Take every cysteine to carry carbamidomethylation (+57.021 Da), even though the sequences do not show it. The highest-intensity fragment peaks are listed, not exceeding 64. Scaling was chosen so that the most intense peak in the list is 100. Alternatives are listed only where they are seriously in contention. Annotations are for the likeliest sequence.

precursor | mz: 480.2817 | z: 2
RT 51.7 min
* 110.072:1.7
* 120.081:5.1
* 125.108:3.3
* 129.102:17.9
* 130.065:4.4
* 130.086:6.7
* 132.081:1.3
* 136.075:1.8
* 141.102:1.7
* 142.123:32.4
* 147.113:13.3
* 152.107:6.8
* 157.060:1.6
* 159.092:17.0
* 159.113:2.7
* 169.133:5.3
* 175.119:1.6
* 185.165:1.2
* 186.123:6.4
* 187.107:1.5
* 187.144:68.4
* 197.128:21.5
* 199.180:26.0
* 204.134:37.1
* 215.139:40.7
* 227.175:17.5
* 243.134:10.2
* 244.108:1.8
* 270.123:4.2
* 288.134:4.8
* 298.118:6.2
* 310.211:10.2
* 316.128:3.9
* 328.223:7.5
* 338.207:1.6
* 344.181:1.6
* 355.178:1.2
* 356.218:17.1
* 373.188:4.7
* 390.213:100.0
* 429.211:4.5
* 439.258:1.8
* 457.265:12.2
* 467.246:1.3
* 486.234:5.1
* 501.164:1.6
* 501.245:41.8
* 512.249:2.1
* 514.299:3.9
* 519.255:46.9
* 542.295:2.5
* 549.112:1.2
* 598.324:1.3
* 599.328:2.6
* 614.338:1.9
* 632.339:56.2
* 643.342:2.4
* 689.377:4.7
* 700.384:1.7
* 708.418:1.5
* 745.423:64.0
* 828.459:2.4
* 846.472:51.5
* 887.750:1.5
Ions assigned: 147.113: y1+ +K, 204.134: y2+ +G, 390.213: y3+ +W, 519.255: y4+ +E, 632.339: y5+ +I, 745.423: y6+ +L, 846.472: y7+ +T, 215.139: b2+ +IT, 328.223: b3+ +L, 129.102: y1-H2O+, 130.086: y1-NH3+, 186.123: y2-H2O+, 187.107: y2-NH3+, 373.188: y3-NH3+, 501.245: y4-H2O+, 828.459: y7-H2O+, 197.128: b2-H2O+, 310.211: b3-H2O+, 187.144: a2+, 199.180: int. LI-CO, 227.175: int. LI, 243.134: int. IE, 244.108: int. WG, 288.134: int. EW-CO, 298.118: int. EW-H2O, 316.128: int. EW, 338.207: int. LIE-H2O, 356.218: int. LIE, 429.211: int. IEW, 457.265: int. TLIE, 486.234: int. IEWG, 542.295: int. LIEW, 159.092: Imm-W
Proposed peptide: ITLIEWGK
Est. probability: 0.99
Other possibilities: -
PTMs: none; Theoretical neutral mass: 958.5488 Da; Share of listed intensity explained: 87%; Backbone bonds with an ion: 7 of 7; Neutral mass: 958.549 Da; Stretches of unproven order: none

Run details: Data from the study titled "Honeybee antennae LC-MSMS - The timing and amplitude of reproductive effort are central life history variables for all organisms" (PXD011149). Sample species: Apis mellifera. Protein digestion was performed with trypsin. Which instrument? Q Exactive.